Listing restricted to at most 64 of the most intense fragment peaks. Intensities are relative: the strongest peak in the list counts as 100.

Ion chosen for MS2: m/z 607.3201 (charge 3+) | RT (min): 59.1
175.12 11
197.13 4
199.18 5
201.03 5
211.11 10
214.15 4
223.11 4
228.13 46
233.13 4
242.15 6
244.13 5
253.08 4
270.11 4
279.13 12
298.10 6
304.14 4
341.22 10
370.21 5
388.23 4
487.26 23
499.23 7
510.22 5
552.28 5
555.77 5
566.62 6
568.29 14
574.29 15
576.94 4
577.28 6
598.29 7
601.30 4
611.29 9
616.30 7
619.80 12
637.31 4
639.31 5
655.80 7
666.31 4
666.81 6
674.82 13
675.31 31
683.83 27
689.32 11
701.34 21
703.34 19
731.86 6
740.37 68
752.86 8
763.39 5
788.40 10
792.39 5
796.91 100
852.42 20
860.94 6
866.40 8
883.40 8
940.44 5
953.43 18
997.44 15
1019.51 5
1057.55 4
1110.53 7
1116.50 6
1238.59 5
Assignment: VQIIQQINH(cam)DGEVNR (prob. 90%)
Modifications: carbamidomethylation on H9; Elemental formula: C76H126N26O26; Theoretical neutral mass: 1818.9337 Da; Precursor mass error: +2.6 ppm; Intensity explained: 64%; Neutral mass: 1818.938 Da; Order not shown by the fragments: G11-E12, V13-N14
Fragment matches: y13²⁺ 796.91, y12²⁺ 740.37, b2 228.13, y11-NH3²⁺ 675.31, y11²⁺ 683.83, y14-NH3²⁺ 852.42, y5 574.29, y8 997.44, y11-H2O²⁺ 674.82, y10²⁺ 619.80, y6 689.32, y1 175.12, b3 341.22, y13-NH3²⁺ 788.40, b2-NH3 211.11, y10-NH3²⁺ 611.29, y7 883.40, y8²⁺ 499.23, y9 1110.53, y14²⁺ 860.94, internal QI 242.15, y12-NH3²⁺ 731.86, y9²⁺ 555.77, y10 1238.59, internal IQQ 370.21, internal QI-CO 214.15, y3 388.23

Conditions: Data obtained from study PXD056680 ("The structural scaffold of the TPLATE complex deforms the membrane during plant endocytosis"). Organism of origin: Arabidopsis thaliana. The study determines the structure and flexibility of the plant TPLATE endocytic complex by integrative structural approaches including crosslinking mass spectrometry. Enzyme used for proteolysis: trypsin.